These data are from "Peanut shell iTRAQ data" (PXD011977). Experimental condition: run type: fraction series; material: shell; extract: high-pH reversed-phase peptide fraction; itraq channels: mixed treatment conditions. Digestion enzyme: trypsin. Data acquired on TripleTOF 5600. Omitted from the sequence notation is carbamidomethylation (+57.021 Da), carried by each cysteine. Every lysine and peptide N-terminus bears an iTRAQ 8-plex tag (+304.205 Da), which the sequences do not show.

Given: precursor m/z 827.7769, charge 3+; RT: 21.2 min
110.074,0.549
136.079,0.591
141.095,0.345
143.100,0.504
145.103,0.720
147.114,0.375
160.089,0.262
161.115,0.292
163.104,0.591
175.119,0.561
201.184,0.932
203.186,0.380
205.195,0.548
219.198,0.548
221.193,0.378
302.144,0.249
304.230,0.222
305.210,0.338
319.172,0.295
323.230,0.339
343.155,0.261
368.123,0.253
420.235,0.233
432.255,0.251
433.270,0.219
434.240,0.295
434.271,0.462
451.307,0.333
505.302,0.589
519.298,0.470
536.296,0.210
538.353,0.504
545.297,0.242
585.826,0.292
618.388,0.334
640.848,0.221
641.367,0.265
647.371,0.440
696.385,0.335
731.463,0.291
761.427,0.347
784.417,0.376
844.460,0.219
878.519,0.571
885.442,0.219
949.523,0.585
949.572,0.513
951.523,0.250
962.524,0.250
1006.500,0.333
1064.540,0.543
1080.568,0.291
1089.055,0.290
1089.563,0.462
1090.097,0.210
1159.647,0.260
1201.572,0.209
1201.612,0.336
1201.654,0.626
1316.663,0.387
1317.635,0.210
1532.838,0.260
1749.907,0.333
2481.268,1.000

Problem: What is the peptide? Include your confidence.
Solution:
* EALKDDHDAFTVVIGSR (99%)

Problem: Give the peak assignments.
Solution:
  175.119 y1
  319.172 y3
  160.089 y3++
  432.255 y4
  731.463 y7
  878.519 y8
  949.523 y9
  1064.540 y10
  1201.612 y11
  1316.663 y12
  434.240 b1
  505.302 b2
  618.388 b3
  640.848 b6++
  1532.838 b8
  302.144 y3-NH3
  368.123 internal DDH
  110.074 imm H
  305.210 whole tag

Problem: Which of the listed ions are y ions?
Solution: y1, y3, y4, y7, y8, y9, y10, y11 and y12.